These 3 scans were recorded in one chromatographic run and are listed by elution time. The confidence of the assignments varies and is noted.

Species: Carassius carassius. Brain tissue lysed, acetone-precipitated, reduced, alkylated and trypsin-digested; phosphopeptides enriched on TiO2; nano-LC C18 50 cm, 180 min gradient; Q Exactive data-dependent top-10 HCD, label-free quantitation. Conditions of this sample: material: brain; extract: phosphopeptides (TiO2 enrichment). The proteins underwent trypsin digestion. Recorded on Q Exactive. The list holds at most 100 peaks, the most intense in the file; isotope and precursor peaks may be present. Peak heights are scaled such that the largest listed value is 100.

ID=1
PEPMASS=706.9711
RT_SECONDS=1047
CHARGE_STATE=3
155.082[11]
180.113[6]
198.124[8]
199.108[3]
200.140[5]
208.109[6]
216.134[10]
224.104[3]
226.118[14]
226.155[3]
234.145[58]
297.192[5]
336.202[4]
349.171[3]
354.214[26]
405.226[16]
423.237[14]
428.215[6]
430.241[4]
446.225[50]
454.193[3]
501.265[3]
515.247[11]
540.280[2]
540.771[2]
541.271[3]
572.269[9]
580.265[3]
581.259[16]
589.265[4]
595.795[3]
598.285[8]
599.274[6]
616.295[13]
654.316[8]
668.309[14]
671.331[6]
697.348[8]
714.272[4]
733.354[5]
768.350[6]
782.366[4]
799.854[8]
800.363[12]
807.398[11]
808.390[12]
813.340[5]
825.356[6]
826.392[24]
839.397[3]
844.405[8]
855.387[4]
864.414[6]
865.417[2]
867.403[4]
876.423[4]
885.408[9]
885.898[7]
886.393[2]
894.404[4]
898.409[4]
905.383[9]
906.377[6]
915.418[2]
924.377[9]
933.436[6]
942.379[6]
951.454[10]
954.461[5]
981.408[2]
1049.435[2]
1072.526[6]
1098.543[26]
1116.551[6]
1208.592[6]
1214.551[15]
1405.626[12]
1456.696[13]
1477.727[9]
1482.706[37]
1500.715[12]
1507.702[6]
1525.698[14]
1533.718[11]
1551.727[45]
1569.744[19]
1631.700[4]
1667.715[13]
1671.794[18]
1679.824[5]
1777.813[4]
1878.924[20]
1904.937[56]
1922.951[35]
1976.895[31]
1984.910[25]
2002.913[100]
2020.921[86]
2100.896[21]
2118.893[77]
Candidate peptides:
1. GPAKS(ph)PTAN(deam)GSKEVT(ph)SPDSK (0.90)
Bond coverage: 12 of 19
Peak assignments: [(234.145, "y2"), (349.171, "y3"), (446.225, "y4"), (714.272, "y6"), (813.340, "y7"), (942.379, "y8"), (799.854, "y15(2+)"), (155.082, "b2"), (226.118, "b3"), (354.214, "b4"), (905.383, "b9"), (1049.435, "b11"), (589.265, "b12(2+)"), (1405.626, "b14"), (216.134, "y2-18"), (428.215, "y4-18"), (515.247, "y5-18"), (616.295, "y6-98"), (844.405, "y8-98"), (924.377, "y8-18"), (1116.551, "y11-98"), (1500.715, "y15-98"), (1667.715, "y16-98"), (898.409, "y17-98(2+)"), (208.109, "b3-18"), (336.202, "b4-18"), (423.237, "b5-98"), (807.398, "b9-98"), (864.414, "b10-98"), (951.454, "b11-98"), (540.280, "b12-98(2+)"), (580.265, "b12-18(2+)"), (1208.592, "b13-98"), (894.404, "b18-98(2+)"), (198.124, "a3"), (2118.893, "p"), (297.192, "int PAK"), (800.363, "y15(2+) M+1"), (865.417, "b10-98 M+1")]

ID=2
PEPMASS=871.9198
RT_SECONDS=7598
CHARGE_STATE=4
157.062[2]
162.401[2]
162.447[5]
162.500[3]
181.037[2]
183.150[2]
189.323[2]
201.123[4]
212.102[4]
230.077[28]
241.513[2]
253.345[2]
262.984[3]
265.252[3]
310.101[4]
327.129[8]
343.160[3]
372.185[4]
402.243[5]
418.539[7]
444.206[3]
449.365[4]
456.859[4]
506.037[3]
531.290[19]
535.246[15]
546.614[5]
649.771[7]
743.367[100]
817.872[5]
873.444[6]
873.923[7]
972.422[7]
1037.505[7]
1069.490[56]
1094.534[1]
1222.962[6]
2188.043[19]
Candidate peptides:
1. N(deam)NITGPIAGHVGDGNFHC(cam)LIVLDPNDPDEVQR (0.60)
2. NN(deam)ITGPIAGHVGDGNFHC(cam)LIVLDPNDPDEVQR (0.30)
Peak assignments (first sequence): [(402.243, "y3"), (531.290, "y4"), (743.367, "y6"), (372.185, "y6(2+)"), (972.422, "y8"), (1069.490, "y9"), (535.246, "y9(2+)"), (230.077, "b2"), (343.160, "b3"), (444.206, "b4"), (2188.043, "b21"), (1094.534, "b21(2+)"), (212.102, "int PN"), (327.129, "int DPN")]

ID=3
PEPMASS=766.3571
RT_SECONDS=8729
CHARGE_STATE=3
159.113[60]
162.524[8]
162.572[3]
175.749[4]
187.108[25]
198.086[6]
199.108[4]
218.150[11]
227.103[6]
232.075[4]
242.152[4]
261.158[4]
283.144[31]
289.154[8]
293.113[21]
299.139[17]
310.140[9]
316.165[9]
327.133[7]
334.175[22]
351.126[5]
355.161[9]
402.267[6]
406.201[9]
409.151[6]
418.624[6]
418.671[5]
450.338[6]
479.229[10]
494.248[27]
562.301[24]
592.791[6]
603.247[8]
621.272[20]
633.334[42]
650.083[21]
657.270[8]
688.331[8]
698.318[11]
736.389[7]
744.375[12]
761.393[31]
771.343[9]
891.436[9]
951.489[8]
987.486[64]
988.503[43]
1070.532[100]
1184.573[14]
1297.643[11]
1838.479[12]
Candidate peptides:
1. SVFYYEILNT(ph)PEQAC(cam)ALAK (0.99)
Bond coverage: 9 of 18
Peak assignments: [(218.150, "y2"), (402.267, "y4"), (562.301, "y5"), (633.334, "y6"), (761.393, "y7"), (987.486, "y9"), (494.248, "y9(2+)"), (698.318, "y12(2+)"), (187.108, "b2"), (334.175, "b3"), (744.375, "y7-17"), (1070.532, "y10-98"), (1184.573, "y11-98"), (592.791, "y11-98(2+)"), (1297.643, "y12-98"), (316.165, "b3-18"), (479.229, "b4-18"), (771.343, "b6-18"), (159.113, "a2"), (199.108, "int PE-28"), (227.103, "int PE"), (232.075, "int AC(cam)"), (293.113, "int YE"), (299.139, "int YY-28"), (327.133, "int YY"), (355.161, "int PEQ")]